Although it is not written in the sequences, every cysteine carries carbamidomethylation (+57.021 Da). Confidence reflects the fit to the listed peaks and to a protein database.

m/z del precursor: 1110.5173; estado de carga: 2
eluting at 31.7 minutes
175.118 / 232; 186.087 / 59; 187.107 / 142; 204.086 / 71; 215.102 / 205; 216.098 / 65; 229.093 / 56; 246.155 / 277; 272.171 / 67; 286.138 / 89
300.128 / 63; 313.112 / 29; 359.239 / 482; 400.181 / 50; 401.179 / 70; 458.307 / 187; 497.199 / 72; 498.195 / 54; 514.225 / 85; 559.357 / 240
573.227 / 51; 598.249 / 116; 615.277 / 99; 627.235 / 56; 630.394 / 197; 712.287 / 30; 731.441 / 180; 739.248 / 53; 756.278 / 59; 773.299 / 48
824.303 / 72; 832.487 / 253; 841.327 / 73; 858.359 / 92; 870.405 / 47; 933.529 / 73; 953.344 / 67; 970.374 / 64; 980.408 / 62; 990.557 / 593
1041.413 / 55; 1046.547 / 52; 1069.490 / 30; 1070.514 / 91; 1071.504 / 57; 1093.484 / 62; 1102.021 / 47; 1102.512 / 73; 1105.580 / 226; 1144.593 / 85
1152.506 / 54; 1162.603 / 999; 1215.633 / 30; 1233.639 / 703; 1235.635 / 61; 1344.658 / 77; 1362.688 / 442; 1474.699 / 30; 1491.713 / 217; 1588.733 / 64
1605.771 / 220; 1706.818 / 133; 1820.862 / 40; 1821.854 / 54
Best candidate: DVANNTNEEAGDGTTTATVLAR
Est. probability: 99%
Modifications: none; Chemical formula: C88H146N28O39; Mass error: -4.6 ppm; Share of listed intensity explained: 86%; Bonds covered: 20 of 21; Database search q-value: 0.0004; Species: Stylophora pistillata; Specificity: one end was not made by the enzyme
Fragment ions: 1162.603 -> y12; 1233.639 -> y13; 990.557 -> y10; 359.239 -> y3; 1362.688 -> y14; 246.155 -> y2; 832.487 -> y8; 559.357 -> y5; 175.118 -> y1; 1105.580 -> y11; 1605.771 -> y16; 1491.713 -> y15; 215.102 -> b2; 630.394 -> y6; 458.307 -> y4; 731.441 -> y7; 187.107 -> a2; 1706.818 -> y17; 598.249 -> b6-NH3; 615.277 -> b6; 858.359 -> b8; 286.138 -> b3; 514.225 -> b5; 1144.593 -> y12-H2O; 1344.658 -> y14-H2O; 933.529 -> y9; 841.327 -> b8-NH3; 497.199 -> b5-NH3; 401.179 -> int. ANNT; 216.098 -> int. NT; 970.374 -> b9-NH3; 1588.733 -> y16-NH3; 300.128 -> int. ANN; 186.087 -> int. AN; 229.093 -> int. NN; 1041.413 -> b10-NH3; 1821.854 -> y18 13C; 400.181 -> b4; 1820.862 -> y18; 1474.699 -> y15-NH3; 712.287 -> b7-NH3; 1215.633 -> y13-H2O

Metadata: Proteins were proteolysed with trypsin. Fragmentation mode: HCD.